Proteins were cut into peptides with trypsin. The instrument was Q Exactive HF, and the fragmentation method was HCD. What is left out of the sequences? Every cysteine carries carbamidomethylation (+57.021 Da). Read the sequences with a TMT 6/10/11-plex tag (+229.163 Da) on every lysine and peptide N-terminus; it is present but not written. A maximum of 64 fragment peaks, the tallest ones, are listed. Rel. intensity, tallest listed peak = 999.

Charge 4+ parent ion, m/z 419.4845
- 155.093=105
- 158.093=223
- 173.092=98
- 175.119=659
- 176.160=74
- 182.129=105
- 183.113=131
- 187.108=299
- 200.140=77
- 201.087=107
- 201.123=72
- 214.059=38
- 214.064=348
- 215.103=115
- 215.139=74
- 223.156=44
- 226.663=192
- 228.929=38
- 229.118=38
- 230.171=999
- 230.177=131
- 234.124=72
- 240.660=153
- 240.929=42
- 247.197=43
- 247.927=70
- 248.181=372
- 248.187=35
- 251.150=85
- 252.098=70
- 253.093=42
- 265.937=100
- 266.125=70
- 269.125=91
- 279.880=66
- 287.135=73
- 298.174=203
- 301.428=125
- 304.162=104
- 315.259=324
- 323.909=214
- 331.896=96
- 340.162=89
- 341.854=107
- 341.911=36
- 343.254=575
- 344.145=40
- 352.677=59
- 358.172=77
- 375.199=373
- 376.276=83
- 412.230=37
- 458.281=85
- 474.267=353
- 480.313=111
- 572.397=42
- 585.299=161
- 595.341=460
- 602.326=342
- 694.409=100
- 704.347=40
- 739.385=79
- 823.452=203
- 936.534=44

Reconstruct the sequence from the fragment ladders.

The precursor is at m/z 419.4845, its charge is 4+, and its neutral mass is 1673.909 Da.

y series read C-terminus first; origin at water plus a proton (19.018):
y1 175.119: +156.101 = R
y2 304.162: +129.043 = E
y3 375.199: +71.037 = A
y4 474.267: +99.068 = V
y5 602.326: +128.059 = Q
y6 739.385: +137.059 = H
Going from the last y ion to the whole peptide (MH+): 935.53 = a gap (residues unknown)

Starting from a proton (1.007), the b series reads from the N-terminus:
b1 343.254: +342.247 = L/I with the terminal +229.16
b2 480.313: +137.059 = H
b3 595.341: +115.028 = D
b4 694.409: +99.068 = V
b5 823.452: +129.043 = E
b6 936.534: +113.082 = L/I

With a calculated mass of 1673.905 Da, LHDVELHQVAER is the matched peptide. Note that the steps do not separate L from I.

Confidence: confident, 99%
Fragment annotation: 175.12 is y1, 304.16 is y2, 375.20 is y3, 474.27 is y4, 602.33 is y5, 739.39 is y6, 343.25 is b1, 480.31 is b2, 240.66 is b2(2+), 595.34 is b3, 298.17 is b3(2+), 694.41 is b4, 823.45 is b5, 412.23 is b5(2+), 936.53 is b6, 158.09 is y1-NH3, 287.14 is y2-NH3, 358.17 is y3-NH3, 585.30 is y5-NH3, 315.26 is a1, 173.09 is int(AE-CO), 187.11 is int(DV-CO), 201.09 is int(AE), 201.12 is int(VE-CO), 215.10 is int(DV), 223.16 is int(LH-CO), 229.12 is int(VE), 251.15 is int(LH), 253.09 is int(HD), 266.13 is int(HQ), 344.15 is int(DVE), 230.17 is cleaved tag